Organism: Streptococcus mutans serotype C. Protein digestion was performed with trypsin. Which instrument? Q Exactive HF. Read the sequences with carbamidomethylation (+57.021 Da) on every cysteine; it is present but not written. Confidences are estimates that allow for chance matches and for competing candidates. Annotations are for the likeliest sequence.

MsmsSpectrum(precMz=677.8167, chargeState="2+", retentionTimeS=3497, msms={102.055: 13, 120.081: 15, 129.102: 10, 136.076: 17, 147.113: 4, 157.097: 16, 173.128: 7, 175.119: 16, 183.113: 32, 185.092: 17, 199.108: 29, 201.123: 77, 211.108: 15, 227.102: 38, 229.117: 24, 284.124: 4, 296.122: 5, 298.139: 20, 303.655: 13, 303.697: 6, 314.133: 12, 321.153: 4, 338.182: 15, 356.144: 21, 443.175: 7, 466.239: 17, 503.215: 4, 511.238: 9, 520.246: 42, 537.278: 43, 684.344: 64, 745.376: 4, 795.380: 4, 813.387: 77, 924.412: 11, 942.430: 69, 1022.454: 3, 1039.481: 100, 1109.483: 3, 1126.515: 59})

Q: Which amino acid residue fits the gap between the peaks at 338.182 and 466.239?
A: Spacing 128.057 -> glutamine (Q), residue mass 128.059.

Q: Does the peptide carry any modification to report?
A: No, none to report.

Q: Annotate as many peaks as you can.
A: {"y1 +R": 175.119, "y2 +Y": 338.182, "y3 +Q": 466.239, "y4 +A": 537.278, "y5 +F": 684.344, "y6 +E": 813.387, "y7 +E": 942.430, "y8 +P": 1039.481, "y8^2": 520.246, "y9 +S": 1126.515, "b2 +EV": 229.117, "y2-NH3": 321.153, "y6-H2O": 795.380, "y7-H2O": 924.412, "y8-NH3": 1022.454, "y8-H2O^2": 511.238, "y9-NH3": 1109.483, "b2-H2O": 211.108, "b3-H2O": 298.139, "a1": 102.055, "a2": 201.123, "internal SP-CO": 157.097, "internal SP": 185.092, "internal PE-CO": 199.108, "internal PE": 227.102, "internal SPE-H2O": 296.122, "internal SPE": 314.133, "internal PEE": 356.144, "internal SPEE": 443.175, "internal PEEF": 503.215, "F immonium": 120.081, "Y immonium": 136.076}

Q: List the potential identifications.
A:
1) EVSPEEFAQYR, probability 99%

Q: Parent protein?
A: ATP-dependent Clp protease ATP-binding subunit (IGS65_003420, A0AAX1K4C1), residues 40 to 50.